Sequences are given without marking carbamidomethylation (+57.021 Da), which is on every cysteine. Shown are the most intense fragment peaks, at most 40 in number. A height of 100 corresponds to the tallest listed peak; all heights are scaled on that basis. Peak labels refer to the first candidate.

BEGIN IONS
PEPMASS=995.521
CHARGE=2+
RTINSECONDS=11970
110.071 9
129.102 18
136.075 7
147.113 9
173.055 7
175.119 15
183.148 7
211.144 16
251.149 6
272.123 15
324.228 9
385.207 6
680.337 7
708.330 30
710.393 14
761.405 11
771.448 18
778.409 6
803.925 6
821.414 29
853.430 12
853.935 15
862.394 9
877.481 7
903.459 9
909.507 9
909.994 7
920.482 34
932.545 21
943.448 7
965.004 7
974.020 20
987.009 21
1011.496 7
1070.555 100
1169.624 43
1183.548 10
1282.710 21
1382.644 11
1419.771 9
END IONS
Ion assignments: 175.119 -> y1; 771.448 -> y6; 1070.555 -> y9; 1169.624 -> y10; 1282.710 -> y11; 1419.771 -> y12; 710.393 -> y12^2; 173.055 -> b1; 272.123 -> b2; 385.207 -> b3; 708.330 -> b6; 821.414 -> b7; 920.482 -> b8; 680.337 -> a6; 987.009 -> p-NH3^2; 251.149 -> internal HI; 110.071 -> immonium H
First choice: [Carbamyl]-EVLGEHIVPSDQQQIVR (0.99)
Bonds covered: 9 of 16 | Protein match: Probable RNA-binding protein EIF1AD (EIF1AD, Q8N9N8) | Protein positions: 13-29 | Measured neutral mass: 1989.027 Da | Residues the ladder does not order: G4-E5, P9-D11, Q12-V16

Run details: The sample under study is from Homo sapiens. The sample: material: cell line; strain: TYKNUCP. The protease here was trypsin. Frag. method: HCD.